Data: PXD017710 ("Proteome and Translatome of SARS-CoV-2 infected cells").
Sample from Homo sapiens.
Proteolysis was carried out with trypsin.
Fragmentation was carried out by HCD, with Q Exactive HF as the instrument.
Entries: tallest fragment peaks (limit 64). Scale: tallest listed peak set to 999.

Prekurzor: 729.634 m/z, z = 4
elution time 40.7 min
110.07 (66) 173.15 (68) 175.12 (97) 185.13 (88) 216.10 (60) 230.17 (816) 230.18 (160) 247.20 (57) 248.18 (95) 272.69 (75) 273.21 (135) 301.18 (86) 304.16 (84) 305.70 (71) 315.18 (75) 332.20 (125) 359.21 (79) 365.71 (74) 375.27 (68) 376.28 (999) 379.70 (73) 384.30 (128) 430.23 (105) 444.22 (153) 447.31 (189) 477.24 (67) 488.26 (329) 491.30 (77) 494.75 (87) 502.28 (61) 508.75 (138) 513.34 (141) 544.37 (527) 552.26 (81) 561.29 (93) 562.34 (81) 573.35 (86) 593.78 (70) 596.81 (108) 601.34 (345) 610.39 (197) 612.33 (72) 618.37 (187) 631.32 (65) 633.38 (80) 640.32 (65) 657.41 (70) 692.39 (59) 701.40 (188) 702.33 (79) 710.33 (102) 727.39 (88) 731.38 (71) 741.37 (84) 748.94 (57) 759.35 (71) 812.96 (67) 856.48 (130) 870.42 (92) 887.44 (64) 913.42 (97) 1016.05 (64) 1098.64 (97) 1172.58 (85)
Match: (+229.16)-RNEEEESTSQIERPLSQEPAK(+229.16)
Assignment confidence: firm
Mods: a TMT 6/10/11-plex tag on the N-terminus and a TMT 6/10/11-plex tag on K21; Calculated monoisotopic mass: 2914.5038 Da; Bond coverage: 13 of 20; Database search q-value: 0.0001; Protein's organism: Homo sapiens; Measured neutral mass: 2914.507 Da; Stretches of unproven order: R1-E3, E12-R13, P14-E18
Fragment matches: 376.28: y1; 447.31: y2; 544.37: y3; 272.69: y3^2; 1098.64: y8; 692.39: y10^2; 748.94: y11^2; 812.96: y12^2; 856.48: y13^2; 315.18: b3^2; 379.70: b4^2; 887.44: b5; 444.22: b5^2; 508.75: b6^2; 552.26: b7^2; 710.33: b10^2; 612.33: b3-NH3; 741.37: b4-NH3; 870.42: b5-NH3; 593.78: b8-H2O^2; 430.23: internal TSQI; 230.17: whole tag